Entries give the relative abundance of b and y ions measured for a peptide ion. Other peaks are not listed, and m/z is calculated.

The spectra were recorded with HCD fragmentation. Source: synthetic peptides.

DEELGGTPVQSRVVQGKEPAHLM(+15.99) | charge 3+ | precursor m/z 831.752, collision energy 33
166.05 19 y1
245.08 82 b2
374.12 99 b3
416.20 25 y3
584.29 43 y5
702.29 10 b7
896.48 57 y16 2+
898.45 22 y8
975.51 26 y18 2+
1004.01 100 b19 2+
1004.03 100 y19 2+
1026.50 14 y9
1060.57 22 y20 2+
1125.57 20 y10

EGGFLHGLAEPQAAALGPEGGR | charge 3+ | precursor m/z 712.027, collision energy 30
175.12 3 y1
187.07 1 b2
232.14 1 y2
244.09 1 b3
258.13 9 y5 2+
286.64 2 y6 2+
289.16 9 y3
343.19 3 y7 2+
378.70 1 y8 2+
391.16 1 b4
414.22 1 y9 2+
418.20 2 y4
441.73 1 b9 2+
504.25 1 b5
506.25 3 b10 2+
515.26 38 y5
554.77 8 b11 2+
562.30 11 y12 2+
572.28 100 y6
618.80 18 b12 2+
641.30 5 b6
654.32 33 b13 2+
685.36 40 y7
689.84 19 b14 2+
698.33 2 b7
725.36 7 b15 2+
756.40 30 y8
781.90 1 b16 2+
810.41 1 b17 2+
811.41 7 b8
827.44 24 y9
882.45 10 b9
898.47 17 y10
1011.49 34 b10
1026.53 2 y11
1108.54 1 b11
1123.59 2 y12
1236.60 2 b12
1307.64 1 b13
1378.68 1 b14
1449.71 1 b15

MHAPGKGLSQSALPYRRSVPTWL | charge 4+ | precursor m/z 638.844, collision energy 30
132.10 5 y1
269.11 97 b2
311.66 1 b6 2+
318.18 3 y2
340.14 44 b3
393.22 1 y9 3+
396.71 5 b8 2+
440.23 1 b9 2+
494.22 2 b5
504.26 1 b10 2+
516.28 2 y4
615.35 1 y5
625.35 1 y16 3+
637.85 3 y10 2+
639.83 22 b13 2+
679.33 2 b7
679.70 1 b19 3+
687.05 7 y18 3+
694.40 3 y11 2+
702.38 1 y6
706.06 9 y19 3+
729.91 5 y12 2+
738.41 85 y20 3+
745.73 2 b21 3+
762.09 100 y21 3+
773.43 20 y13 2+
792.42 1 b8
807.78 11 y22 3+
837.46 11 y14 2+
879.45 1 b9
880.98 30 y15 2+
937.52 4 y16 2+
966.03 24 y17 2+
1030.08 2 y18 2+
1058.59 9 y19 2+
1107.11 10 y20 2+
1142.63 1 y21 2+

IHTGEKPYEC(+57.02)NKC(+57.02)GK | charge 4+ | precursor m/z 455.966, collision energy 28
147.11 2 y1
182.59 1 y3 2+
204.13 4 y2
246.63 2 y4 2+
251.15 50 b2
303.66 1 y5 2+
333.68 1 b6 2+
352.20 6 b3
364.16 11 y3
382.21 2 b7 2+
383.67 7 y6 2+
385.84 48 y9 3+
409.22 2 b4
428.53 2 y10 3+
448.19 5 y7 2+
463.74 1 b8 2+
486.57 1 b12 3+
490.56 13 y12 3+
492.26 6 y4
524.24 100 y13 3+
528.26 3 b9 2+
529.72 19 y8 2+
538.26 13 b5
539.91 1 b13 3+
558.92 7 b14 3+
569.92 52 y14 3+
578.25 86 y9 2+
606.30 4 y5
608.28 1 b10 2+
642.30 6 y10 2+
665.30 1 b11 2+
666.36 4 b6
706.82 2 y11 2+
729.35 1 b12 2+
735.33 10 y12 2+
766.33 5 y6
785.85 5 y13 2+
895.38 6 y7
1058.44 2 y8
1155.49 3 y9